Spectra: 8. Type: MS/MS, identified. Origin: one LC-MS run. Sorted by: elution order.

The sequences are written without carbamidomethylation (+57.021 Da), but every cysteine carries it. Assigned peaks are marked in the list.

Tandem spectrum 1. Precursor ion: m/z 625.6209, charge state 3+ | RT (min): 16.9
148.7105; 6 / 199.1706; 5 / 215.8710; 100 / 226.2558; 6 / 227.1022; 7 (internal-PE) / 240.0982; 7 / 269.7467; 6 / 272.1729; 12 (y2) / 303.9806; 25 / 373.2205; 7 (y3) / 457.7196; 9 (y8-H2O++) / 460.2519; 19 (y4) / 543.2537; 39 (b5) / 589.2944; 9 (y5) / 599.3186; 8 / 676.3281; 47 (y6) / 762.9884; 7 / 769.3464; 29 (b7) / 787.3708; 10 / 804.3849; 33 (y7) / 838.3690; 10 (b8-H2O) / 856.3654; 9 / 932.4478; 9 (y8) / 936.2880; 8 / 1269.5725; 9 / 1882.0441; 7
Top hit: VRDGDPESSQQSESTPR
Confidence: secure, 99%
Observed mass: 1873.841 Da
Order taken from the database: V1-D5, P6-E7, P16-R17

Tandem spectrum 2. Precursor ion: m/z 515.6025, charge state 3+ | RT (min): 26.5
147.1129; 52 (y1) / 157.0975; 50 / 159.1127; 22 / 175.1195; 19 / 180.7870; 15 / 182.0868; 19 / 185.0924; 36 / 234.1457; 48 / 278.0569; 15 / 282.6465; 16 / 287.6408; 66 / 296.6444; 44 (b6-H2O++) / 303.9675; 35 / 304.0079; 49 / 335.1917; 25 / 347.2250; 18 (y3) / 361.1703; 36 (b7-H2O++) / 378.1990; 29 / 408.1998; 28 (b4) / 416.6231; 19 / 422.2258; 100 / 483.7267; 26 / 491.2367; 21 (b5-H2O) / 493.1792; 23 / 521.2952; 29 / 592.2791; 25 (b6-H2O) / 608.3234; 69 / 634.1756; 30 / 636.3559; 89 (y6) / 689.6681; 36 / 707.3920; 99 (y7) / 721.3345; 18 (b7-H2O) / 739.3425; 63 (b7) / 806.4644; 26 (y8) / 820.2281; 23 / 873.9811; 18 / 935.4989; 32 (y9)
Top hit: HAAQTTEVASTTSLK
Confidence: secure, 99%
Observed mass: 1543.786 Da
Order taken from the database: H1-Q4, S10-T12, S13-L14

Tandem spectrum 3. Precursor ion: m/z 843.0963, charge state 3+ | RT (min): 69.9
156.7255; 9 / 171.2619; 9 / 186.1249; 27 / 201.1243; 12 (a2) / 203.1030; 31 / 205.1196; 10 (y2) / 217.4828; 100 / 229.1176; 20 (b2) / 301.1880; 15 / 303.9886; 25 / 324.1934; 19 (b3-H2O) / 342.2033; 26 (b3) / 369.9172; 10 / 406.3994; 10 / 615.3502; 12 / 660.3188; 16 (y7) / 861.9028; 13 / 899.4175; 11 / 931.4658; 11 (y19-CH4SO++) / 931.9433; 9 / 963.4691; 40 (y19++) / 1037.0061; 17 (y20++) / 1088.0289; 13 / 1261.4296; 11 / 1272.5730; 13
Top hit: EVLLFPAM[Oxidation]KPEDNKPAAPAEGTSV
Confidence: probable, 90%
Observed mass: 2526.267 Da
Order taken from the database: E1-V2, P6-A17, P18-T22, S23-V24

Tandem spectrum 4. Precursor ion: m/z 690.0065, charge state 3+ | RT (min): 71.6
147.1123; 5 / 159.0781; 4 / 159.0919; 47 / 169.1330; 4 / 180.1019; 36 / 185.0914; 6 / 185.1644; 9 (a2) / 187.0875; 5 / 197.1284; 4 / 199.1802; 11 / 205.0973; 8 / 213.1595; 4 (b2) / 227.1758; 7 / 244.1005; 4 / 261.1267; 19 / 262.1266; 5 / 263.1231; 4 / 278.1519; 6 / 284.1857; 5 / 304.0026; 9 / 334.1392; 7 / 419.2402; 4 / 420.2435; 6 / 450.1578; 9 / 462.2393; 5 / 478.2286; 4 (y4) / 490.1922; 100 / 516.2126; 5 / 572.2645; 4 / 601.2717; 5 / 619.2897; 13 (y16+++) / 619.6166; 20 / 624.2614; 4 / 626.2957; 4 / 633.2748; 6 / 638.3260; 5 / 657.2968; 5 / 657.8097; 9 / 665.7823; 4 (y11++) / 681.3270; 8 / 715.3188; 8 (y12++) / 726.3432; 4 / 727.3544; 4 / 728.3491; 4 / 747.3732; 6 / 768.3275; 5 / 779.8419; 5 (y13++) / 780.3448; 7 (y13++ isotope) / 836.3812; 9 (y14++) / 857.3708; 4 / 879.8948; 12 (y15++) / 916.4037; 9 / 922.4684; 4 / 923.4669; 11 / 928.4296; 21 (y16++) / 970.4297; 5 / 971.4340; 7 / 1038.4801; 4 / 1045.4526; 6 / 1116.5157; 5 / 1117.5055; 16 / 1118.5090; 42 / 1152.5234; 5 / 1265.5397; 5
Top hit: VLPSLEVTMGYERDESSR
Confidence: probable, 90%
Observed mass: 2066.998 Da
Order taken from the database: V1-L2, T8-D14, E15-R18

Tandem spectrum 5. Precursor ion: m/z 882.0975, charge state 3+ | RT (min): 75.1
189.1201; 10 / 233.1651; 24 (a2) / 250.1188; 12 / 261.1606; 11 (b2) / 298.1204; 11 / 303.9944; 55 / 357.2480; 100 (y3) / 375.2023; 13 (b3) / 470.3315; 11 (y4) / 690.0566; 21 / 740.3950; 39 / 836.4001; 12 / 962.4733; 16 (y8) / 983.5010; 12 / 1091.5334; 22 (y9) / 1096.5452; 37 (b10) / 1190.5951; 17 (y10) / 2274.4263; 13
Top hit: LFNISGHVNNPCTVEEEM[Oxidation]SIPLK
Confidence: probable, 90%
Observed mass: 2643.271 Da
Order taken from the database: L1-F2, I4-N10, P11-T13, E16-S19, P21-K23

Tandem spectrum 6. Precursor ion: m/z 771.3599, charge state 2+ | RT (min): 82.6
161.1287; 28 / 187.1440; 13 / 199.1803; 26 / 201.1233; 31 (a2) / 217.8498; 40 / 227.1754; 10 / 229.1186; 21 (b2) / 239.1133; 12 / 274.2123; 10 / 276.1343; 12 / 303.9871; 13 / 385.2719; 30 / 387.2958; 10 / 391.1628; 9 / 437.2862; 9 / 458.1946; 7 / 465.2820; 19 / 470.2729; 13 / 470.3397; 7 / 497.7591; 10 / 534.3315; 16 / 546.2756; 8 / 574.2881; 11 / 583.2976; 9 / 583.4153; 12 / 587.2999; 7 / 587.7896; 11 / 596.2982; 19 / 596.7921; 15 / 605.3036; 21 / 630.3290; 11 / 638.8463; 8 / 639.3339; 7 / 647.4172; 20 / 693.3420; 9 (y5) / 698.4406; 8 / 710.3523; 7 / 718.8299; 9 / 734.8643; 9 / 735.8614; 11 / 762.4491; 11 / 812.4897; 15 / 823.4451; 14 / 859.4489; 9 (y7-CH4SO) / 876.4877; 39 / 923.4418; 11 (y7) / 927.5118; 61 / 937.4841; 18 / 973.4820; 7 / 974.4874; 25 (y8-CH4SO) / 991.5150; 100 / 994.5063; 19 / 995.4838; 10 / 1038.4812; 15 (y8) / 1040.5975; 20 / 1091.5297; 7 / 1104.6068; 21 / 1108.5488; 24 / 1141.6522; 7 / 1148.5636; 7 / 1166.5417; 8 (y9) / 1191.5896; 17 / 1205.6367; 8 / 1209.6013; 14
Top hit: DIFQDMVM[Oxidation]YHVK
Confidence: probable, 85%
Other contenders: another sequence or form, outside chance, 15%
Observed mass: 1540.705 Da
Order taken from the database: D1-I2, M6-V7, M8-K12

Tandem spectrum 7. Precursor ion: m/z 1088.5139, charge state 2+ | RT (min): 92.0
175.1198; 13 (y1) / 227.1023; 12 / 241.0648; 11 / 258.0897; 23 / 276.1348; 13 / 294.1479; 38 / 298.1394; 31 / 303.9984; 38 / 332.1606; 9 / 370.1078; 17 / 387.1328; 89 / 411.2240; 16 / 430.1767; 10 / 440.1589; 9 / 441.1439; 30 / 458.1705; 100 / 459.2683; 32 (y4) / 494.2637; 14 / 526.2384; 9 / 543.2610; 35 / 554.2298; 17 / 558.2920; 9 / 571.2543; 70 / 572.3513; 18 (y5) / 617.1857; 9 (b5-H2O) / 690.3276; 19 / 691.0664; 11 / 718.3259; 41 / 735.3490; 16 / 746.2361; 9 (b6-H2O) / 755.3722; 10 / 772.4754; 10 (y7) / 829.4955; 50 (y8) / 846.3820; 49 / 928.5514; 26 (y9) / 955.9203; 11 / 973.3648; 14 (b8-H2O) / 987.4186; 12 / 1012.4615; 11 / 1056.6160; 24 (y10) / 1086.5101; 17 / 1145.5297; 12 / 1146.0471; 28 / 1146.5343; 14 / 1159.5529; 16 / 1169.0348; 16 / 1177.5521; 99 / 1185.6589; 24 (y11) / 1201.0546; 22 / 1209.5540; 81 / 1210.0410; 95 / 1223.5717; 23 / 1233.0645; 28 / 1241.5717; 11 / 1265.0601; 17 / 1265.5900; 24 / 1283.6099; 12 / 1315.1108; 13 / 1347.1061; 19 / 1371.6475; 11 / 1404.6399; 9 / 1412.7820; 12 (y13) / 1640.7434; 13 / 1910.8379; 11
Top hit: ENEM[Oxidation]DENLEQVGSIIGNLR
Confidence: probable, 90%
Observed mass: 2175.013 Da
Order taken from the database: E1-E6, N7-L8, S13-I14, G16-L18

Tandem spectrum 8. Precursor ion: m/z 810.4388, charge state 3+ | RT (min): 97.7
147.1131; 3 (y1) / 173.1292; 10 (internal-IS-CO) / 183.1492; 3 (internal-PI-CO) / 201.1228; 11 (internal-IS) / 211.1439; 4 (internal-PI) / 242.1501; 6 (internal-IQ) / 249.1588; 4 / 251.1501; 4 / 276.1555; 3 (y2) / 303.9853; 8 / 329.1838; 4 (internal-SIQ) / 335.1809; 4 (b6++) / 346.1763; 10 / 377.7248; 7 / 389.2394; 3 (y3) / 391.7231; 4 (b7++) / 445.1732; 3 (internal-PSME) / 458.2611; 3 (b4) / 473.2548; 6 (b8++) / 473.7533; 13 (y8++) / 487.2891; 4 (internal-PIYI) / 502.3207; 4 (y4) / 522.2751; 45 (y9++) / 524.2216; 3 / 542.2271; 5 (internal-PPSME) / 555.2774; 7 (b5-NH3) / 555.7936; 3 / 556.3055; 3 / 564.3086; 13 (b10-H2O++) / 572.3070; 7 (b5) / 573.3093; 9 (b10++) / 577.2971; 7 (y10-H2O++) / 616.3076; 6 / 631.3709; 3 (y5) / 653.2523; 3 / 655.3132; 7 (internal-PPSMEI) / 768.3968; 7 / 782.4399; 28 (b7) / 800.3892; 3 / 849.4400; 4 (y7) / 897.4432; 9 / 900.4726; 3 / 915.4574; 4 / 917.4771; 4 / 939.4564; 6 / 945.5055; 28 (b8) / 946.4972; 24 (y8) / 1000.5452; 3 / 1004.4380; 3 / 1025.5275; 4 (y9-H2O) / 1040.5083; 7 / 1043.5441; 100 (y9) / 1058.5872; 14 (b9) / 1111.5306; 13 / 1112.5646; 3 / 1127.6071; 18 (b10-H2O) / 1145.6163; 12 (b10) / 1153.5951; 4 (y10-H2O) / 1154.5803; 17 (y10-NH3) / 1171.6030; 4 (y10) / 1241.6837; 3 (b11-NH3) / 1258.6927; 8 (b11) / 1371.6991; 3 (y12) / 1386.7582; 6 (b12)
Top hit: KTDLNPIYISIQPPSMEILEK
Confidence: secure, 99%
Observed mass: 2428.295 Da
Order taken from the database: K1-L4, S15-M16
Another precursor seems to contribute: VSCLGVTDDGM[Oxidation]AVATGSWDSFLK/3 at m/z 811.37, with b6 616.3076, y8 939.4564, b10 1004.4380, y9 1040.5083

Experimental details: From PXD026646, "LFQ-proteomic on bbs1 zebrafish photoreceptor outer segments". Organism of origin: Danio rerio. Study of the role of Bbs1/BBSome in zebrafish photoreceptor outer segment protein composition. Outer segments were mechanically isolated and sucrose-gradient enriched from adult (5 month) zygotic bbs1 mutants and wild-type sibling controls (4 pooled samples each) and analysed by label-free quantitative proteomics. Experimental condition: material: photoreceptor outer segments (retina); genotype: wild type sibling; time: adult, 5 months; extract: sucrose gradient enriched outer segments. The proteins were cleaved with trypsin. The measurements used Q Exactive HF as the mass spectrometer and HCD for fragmentation.